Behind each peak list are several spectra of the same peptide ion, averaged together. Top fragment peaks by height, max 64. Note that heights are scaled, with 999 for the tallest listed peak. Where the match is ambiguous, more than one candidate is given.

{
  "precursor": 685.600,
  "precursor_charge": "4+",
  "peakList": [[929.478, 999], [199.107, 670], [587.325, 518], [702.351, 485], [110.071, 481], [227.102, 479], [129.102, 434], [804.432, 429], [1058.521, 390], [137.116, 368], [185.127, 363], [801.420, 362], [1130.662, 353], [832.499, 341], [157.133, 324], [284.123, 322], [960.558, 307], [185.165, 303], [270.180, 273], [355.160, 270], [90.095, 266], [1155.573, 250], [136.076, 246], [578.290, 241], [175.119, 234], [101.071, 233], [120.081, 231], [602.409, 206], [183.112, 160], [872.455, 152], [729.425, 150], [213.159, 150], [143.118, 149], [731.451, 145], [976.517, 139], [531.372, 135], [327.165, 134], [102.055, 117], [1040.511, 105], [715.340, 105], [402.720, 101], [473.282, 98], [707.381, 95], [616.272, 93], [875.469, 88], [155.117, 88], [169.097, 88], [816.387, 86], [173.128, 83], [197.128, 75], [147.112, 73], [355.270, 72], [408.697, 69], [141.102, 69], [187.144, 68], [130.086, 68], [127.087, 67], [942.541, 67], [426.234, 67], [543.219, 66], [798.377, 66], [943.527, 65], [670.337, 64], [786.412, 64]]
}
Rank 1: PFM[Oxidation]AELQPGDLGKAIPEGAVDNGQLR
P(correct): 0.90
Alternatives: none close
Elemental formula: C119H191N33O39S; Theoretical neutral mass: 2738.3698 Da; Matched intensity: 36%; Cleavages seen: 9 of 25; Organism: Escherichia coli; Order taken from the database: P1-I15, G23-L25
Annotated peaks: imm. Q 101.071, imm. E 102.055, imm. F 120.081, y1 175.119, internal-PEG 284.123, internal-PEGA 355.160, y4 473.282, y11^2 578.290, y5 587.325, y6 702.351, y7 801.420, y8 872.455, y9 929.478, y10-H2O 1040.511, y10 1058.521, y11 1155.573

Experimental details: Sampled organism(s): Escherichia coli. Precursor fragmentation: HCD.